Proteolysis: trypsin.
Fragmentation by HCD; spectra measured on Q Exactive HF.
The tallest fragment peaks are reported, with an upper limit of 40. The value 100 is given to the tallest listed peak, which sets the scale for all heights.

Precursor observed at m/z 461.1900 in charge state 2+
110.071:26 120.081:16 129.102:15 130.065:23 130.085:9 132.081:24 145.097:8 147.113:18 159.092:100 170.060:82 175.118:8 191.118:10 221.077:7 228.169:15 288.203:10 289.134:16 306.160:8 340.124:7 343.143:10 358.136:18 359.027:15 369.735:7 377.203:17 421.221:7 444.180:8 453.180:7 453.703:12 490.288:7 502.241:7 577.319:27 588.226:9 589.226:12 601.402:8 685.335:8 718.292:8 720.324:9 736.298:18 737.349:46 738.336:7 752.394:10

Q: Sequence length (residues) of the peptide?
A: Residues: 7.

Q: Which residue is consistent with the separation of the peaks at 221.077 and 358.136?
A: Gap of 137.059 observed, consistent with residue mass 137.059 for histidine (H).

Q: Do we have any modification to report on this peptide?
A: None to report.

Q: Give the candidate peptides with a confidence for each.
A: WFTEHSD
How sure: 0.95

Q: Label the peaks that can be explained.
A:
221.077 y2 +SD
358.136 y3 +H
588.226 y5 +TE
340.124 y3-H2O
306.160 a2
110.071 immonium H
120.081 immonium F
159.092 immonium W

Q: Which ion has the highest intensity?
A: The peak at m/z 159.092 is assigned to immonium W, which represents the immonium ion of tryptophan.

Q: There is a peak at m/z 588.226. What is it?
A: That's y5 at m/z 588.226, in other words the last 5 residues (TEHSD), charge 1+.